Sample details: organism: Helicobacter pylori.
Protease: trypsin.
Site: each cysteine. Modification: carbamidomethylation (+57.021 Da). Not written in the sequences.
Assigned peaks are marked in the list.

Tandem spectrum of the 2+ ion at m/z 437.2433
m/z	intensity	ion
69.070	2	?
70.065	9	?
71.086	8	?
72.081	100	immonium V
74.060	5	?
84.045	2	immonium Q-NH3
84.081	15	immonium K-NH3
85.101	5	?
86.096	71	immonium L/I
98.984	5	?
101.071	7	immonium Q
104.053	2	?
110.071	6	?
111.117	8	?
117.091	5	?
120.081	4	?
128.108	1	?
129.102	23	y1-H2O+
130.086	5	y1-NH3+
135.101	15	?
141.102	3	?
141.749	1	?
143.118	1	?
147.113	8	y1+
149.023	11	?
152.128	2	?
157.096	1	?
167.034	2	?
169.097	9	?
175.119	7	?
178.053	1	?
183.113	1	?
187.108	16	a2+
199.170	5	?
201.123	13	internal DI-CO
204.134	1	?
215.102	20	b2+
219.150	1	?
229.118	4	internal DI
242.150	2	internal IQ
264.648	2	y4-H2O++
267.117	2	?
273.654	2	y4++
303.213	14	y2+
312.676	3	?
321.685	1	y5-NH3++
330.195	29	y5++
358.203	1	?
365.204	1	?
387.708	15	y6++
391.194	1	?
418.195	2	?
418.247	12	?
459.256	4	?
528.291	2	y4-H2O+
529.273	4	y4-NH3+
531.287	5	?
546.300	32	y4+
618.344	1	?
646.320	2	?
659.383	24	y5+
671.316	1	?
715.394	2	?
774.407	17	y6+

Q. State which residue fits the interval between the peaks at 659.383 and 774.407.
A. Subtraction gives 115.024, which matches the residue mass of aspartate (D) (115.027).

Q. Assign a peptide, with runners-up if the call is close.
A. {"VDIQDRK": "near certain"}

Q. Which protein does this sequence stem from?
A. Fumarate reductase flavoprotein subunit (frdA, O06913, Helicobacter pylori), residues 173 to 179.

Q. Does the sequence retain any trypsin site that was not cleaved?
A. 1, located after R6.

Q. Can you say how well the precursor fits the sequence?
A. The theoretical m/z is 437.2431, which gives an error of +0.5 ppm.